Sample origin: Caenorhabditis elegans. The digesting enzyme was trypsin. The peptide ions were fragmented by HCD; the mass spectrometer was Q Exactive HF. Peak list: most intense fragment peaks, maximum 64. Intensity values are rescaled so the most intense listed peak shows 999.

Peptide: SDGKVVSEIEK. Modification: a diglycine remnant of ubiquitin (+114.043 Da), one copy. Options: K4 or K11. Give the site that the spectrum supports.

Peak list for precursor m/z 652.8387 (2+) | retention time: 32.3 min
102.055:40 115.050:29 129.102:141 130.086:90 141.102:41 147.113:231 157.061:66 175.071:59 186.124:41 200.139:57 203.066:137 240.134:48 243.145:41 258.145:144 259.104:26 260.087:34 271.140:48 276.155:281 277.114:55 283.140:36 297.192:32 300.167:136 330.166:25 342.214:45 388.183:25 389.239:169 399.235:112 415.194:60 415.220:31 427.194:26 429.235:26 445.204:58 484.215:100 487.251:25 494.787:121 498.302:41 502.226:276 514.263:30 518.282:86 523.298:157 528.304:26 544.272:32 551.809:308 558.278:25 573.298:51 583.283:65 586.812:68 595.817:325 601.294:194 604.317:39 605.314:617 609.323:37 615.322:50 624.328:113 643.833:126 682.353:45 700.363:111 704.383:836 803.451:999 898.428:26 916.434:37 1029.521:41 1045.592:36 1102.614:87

The modification is placed on K4, which gives SDGK[GG]VVSEIEK. Ion evidence (y5 at 605.314, y6 at 704.383 and y7 at 803.451) fits K4, not K11.

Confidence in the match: 99%
Interpreted peaks:
imm E	102.055
y1-H2O	129.102
y1-NH3	130.086
y1	147.113
a2	175.071
b2	203.066
y2-H2O	258.145
b3	260.087
y2	276.155
int(GK[GG])	300.167
int(SEI)	330.166
int(K[GG]V)	342.214
y3	389.239
int(GK[GG]V)	399.235
int(DGK[GG])	415.194
int(VVSE)	415.220
int(VSEI)	429.235
b4-H2O	484.215
int(GK[GG]VV)	498.302
b4	502.226
int(DGK[GG]V)	514.263
y4	518.282
y8(2+)	523.298
y9(2+)	551.809
a5	573.298
b5-H2O	583.283
b5	601.294
y5	605.314
y10(2+)	609.323
precursor-H2O(2+)	643.833
b6-H2O	682.353
b6	700.363
y6	704.383
y7	803.451
b8-H2O	898.428
b8	916.434
b9	1029.521
y8	1045.592
y9	1102.614